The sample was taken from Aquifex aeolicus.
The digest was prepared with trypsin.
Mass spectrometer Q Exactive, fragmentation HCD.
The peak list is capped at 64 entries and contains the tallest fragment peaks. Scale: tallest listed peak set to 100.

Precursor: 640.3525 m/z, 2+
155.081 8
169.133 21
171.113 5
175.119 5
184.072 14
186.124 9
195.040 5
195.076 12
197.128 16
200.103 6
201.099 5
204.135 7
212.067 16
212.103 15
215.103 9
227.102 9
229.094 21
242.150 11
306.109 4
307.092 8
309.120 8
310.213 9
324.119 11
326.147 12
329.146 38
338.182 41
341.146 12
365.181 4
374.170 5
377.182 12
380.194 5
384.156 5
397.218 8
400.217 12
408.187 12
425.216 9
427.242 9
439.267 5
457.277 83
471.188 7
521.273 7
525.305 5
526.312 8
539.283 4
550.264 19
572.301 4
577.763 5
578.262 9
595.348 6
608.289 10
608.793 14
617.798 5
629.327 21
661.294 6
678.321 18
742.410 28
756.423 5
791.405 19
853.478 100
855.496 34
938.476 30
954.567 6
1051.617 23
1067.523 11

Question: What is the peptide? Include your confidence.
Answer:
* NNPVLLGDPGVGK	secure, 99%

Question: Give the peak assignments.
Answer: y2 204.135 | y5 457.277 | y6 572.301 | y7 629.327 | y8 742.410 | y9 855.496 | y10 954.567 | y11 1051.617 | y11++ 526.312 | b2 229.094 | b3 326.147 | b4 425.216 | y2-H2O 186.124 | b2-NH3 212.067 | b3-NH3 309.120 | b4-NH3 408.187 | b5-NH3 521.273 | a2 201.099 | a4 397.218 | int(PVL) 310.213 | int(PVLLGD) 595.348
Further peaks fit a co-eluting peptide: NPEFIQPDYR/2 at m/z 639.81, with y1 175.119 | b2 212.103 | y2 338.182 | b3 341.146 | y4 550.264 | y5 678.321 | y6 791.405 | y7 938.476 | y8 1067.523